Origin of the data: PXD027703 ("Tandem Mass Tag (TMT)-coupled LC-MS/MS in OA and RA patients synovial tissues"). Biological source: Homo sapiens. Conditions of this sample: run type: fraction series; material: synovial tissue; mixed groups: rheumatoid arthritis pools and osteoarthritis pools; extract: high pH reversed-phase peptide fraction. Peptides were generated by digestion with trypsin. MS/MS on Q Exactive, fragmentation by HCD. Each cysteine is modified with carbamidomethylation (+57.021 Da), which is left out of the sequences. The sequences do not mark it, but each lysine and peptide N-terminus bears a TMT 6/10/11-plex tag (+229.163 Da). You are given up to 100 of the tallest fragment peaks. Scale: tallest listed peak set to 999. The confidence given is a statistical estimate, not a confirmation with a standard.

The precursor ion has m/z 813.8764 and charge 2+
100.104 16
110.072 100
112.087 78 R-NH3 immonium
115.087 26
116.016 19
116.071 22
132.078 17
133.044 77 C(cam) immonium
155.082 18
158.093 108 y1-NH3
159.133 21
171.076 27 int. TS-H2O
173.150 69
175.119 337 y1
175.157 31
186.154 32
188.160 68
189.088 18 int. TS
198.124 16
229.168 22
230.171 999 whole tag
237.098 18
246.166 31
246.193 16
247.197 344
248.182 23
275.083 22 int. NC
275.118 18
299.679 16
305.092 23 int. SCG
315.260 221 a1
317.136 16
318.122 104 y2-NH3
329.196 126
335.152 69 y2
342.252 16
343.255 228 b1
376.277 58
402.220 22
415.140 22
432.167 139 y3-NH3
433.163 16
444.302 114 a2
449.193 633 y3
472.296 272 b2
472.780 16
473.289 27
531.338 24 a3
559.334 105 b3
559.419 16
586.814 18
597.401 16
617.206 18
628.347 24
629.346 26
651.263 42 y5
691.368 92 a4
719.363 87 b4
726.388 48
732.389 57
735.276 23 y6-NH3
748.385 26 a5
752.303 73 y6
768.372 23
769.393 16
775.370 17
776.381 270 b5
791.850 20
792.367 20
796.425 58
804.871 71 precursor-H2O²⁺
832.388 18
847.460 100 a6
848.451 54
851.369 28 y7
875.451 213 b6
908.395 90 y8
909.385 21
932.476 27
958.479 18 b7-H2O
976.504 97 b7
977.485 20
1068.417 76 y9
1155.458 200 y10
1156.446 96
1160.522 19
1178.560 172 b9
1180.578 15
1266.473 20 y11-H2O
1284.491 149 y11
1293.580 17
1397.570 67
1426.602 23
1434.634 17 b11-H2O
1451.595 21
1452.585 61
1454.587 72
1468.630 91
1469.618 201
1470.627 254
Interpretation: LESCGVTSDNCR, 0.99
Calculated monoisotopic mass: 1625.7340 Da
Explained intensity: 67%
Cleavages seen: 10 of 11
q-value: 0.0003
From protein: Ribonuclease inhibitor (RNH1, P13489)
Location: 206-217
Neutral mass: 1625.738 Da
Order not shown by the fragments: S8-D9